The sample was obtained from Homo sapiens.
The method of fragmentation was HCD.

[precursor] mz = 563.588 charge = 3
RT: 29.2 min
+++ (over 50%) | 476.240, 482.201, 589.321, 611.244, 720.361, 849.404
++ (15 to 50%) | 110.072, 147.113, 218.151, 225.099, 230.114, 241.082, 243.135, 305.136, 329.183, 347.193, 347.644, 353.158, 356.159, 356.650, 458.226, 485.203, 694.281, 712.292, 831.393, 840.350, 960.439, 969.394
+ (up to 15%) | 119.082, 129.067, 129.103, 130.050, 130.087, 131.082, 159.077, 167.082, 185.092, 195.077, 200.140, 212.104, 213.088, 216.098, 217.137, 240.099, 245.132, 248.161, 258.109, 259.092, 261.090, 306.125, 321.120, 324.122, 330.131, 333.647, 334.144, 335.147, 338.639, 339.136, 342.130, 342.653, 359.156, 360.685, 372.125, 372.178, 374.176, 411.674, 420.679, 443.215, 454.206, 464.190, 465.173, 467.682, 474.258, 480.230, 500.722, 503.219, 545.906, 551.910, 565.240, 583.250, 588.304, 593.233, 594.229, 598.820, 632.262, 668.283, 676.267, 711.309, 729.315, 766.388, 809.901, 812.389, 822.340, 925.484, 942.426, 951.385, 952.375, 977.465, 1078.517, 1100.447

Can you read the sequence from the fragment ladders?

Precursor: m/z 563.588; charge: 3+; neutral mass: 1687.742 Da.

y series, C-terminal residue first, counted from water plus a proton (19.018):
y1 147.113: +128.095 = K
y2 218.151: +71.038 = A
y3 347.193: +129.042 = E
y4 476.240: +129.047 = E
y5 589.321: +113.081 = L/I
y6 720.361: +131.040 = M
y7 849.404: +129.043 = E
y8 977.465: +128.061 = Q
y9 1078.517: +101.052 = T
Gap from the last y ion to MH+: 610.23 = a gap (residues unknown)

b-ion series, N-terminus onward, starting at 1.007 (a proton):
b2 225.099: +224.092 = possibly H + S
b3 353.158: +128.059 = Q
b4 482.201: +129.043 = E
b5 611.244: +129.043 = E
b6 712.292: +101.048 = T
b7 840.350: +128.058 = Q
b8 969.394: +129.044 = E

What the steps support is (224.092 Da)QEETQEMLEEAK; they leave the rest open. Leu and Ile weigh the same, so both are written L.

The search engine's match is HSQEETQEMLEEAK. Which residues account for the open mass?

HS weighs 224.091, for the gap of 224.092.
The whole peptide comes to 1687.736 Da, against 1687.742 measured.

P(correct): 99%
Labelled peaks: 147.113 y1, 218.151 y2, 347.193 y3, 476.240 y4, 589.321 y5, 720.361 y6, 360.685 y6(2+), 849.404 y7, 977.465 y8, 1078.517 y9, 225.099 b2, 353.158 b3, 482.201 b4, 611.244 b5, 306.125 b5(2+), 712.292 b6, 356.650 b6(2+), 840.350 b7, 420.679 b7(2+), 969.394 b8, 485.203 b8(2+), 129.103 y1-18, 130.087 y1-17, 200.140 y2-18, 329.183 y3-18, 458.226 y4-18, 831.393 y7-18, 960.439 y8-17, 480.230 y8-18(2+), 335.147 b3-18, 464.190 b4-18, 465.173 b4-17, 593.233 b5-18, 694.281 b6-18, 347.644 b6-18(2+), 822.340 b7-18, 411.674 b7-18(2+), 951.385 b8-18, 952.375 b8-17, 454.206 a4, 583.250 a5, 212.104 internal TQ-18, 216.098 internal SQ, 217.137 internal ML-28, 230.114 internal TQ, 240.099 internal QE-18, 241.082 internal EE-18, 243.135 internal LE, 245.132 internal ML, 258.109 internal QE, 259.092 internal EE, 261.090 internal EM, 330.131 internal EEA, 359.156 internal ETQ, 372.178 internal LEE, 374.176 internal EML, 443.215 internal LEEA, 503.219 internal EMLE, 110.072 H immonium